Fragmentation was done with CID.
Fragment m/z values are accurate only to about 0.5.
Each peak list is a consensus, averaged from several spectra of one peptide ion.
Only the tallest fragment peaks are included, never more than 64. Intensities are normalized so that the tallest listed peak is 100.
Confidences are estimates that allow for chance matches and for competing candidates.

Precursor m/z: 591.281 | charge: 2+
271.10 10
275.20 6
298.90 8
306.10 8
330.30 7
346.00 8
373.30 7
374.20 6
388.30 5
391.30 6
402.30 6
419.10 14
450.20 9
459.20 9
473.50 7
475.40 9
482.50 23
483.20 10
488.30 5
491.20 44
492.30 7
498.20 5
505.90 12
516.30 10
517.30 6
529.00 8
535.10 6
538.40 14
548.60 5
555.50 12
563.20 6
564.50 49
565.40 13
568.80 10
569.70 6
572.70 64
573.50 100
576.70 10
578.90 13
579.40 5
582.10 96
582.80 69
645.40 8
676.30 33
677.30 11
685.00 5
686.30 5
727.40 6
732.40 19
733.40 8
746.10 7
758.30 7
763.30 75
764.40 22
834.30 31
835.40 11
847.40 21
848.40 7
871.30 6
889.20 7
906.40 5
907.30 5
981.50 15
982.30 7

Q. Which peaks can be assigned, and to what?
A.
346.00	y3
475.40	y4
676.30	y6
763.30	y7
834.30	y8
981.50	y9
491.20	y9++
419.10	b4
488.30	b5-H2O
391.30	a4
582.10	precursor-H2O++
677.30	y6 isotope
764.40	y7 isotope
835.40	y8 isotope

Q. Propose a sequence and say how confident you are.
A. LSFASSNENGR
Reliability: 99%

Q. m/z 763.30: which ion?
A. The signal at m/z 763.30 is annotated y7: the last 7 residues (SSNENGR), charge 1+.

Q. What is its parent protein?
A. Uncharacterized protein C14G10.04 (SPCC14G10.04, O74417), residues 81 to 91.

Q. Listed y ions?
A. y3, y4, y6, y7, y8 and y9.

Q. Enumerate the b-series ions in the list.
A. b4.